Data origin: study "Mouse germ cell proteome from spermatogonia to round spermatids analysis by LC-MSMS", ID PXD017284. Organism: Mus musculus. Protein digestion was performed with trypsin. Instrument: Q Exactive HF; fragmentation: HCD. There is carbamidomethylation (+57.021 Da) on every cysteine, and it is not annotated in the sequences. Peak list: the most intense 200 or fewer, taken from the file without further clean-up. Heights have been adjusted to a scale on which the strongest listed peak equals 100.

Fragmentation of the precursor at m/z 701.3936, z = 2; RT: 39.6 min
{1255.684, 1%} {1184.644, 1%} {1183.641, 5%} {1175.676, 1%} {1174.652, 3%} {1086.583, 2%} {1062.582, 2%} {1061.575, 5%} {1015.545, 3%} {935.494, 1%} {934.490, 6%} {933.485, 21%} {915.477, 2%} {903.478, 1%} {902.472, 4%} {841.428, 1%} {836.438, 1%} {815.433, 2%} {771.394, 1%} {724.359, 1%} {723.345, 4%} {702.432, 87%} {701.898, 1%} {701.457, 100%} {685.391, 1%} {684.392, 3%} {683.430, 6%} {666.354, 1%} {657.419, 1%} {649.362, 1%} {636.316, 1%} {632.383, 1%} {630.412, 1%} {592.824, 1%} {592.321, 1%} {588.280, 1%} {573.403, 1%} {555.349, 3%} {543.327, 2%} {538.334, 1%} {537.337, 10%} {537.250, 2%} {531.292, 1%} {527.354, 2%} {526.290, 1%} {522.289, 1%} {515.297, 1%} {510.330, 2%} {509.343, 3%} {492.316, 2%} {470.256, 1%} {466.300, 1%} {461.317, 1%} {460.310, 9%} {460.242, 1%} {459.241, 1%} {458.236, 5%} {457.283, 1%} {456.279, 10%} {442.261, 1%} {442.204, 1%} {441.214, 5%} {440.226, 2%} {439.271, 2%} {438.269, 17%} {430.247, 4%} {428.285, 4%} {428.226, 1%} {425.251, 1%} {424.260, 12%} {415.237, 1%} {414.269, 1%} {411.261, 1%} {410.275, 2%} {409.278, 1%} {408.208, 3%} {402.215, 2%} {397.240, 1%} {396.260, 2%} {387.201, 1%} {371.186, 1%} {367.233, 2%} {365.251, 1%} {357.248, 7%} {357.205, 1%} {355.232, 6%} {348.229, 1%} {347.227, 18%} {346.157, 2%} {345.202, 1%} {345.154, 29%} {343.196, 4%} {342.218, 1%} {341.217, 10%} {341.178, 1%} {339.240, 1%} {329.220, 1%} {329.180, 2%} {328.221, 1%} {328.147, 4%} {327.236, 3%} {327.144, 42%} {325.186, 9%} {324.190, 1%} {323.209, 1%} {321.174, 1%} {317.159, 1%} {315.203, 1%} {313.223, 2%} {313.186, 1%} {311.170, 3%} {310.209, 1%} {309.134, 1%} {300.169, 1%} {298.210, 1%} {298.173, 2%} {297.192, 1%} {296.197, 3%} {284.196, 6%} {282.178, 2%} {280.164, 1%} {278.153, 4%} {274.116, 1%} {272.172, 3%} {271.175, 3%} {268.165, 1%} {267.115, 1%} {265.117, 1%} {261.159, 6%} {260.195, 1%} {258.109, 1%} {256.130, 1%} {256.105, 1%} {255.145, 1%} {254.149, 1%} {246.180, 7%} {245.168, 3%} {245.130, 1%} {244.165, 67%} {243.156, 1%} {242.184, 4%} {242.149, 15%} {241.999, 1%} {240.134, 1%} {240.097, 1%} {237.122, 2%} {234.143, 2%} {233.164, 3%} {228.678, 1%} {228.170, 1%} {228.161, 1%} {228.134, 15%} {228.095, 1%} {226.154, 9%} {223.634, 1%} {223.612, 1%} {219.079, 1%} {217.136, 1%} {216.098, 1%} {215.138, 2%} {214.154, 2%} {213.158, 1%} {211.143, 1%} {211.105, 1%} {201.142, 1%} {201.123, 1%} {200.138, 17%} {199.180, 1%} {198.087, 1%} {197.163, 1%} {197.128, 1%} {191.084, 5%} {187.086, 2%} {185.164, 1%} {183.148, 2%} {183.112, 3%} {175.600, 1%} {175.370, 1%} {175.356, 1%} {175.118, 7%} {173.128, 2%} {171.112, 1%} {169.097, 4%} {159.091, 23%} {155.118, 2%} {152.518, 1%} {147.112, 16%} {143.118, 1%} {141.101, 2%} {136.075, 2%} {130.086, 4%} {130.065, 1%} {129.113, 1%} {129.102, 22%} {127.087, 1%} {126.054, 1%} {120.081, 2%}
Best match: NLLKPISVESSSK 90%
Protein match: Calcyclin-binding protein (Cacybp, Q9CXW3); Residues: 132-144; Termini: one end was not made by the enzyme; Order not shown by the fragments: N1-L2
Fragment ions:
y1-H2O 129.102
y1-NH3 130.086
y1 147.112
a2 200.138
a2 iso1 201.142
b2-NH3 211.105
b2 228.134
y2 234.143
a3 313.223
y3 321.174
b3-H2O 323.209
b3-NH3 324.190
b3 341.217
b3 iso1 342.218
y4 408.208
y9-H2O++ 458.236
y10-H2O++ 522.289
y10++ 531.292
y5 537.250
y6 636.316
y7 723.345
y8 836.438
y9-H2O 915.477
y9 933.485
y9 iso1 934.490
y9 iso2 935.494
y10 1061.575
y10 iso1 1062.582
y11 1174.652
b12 1255.684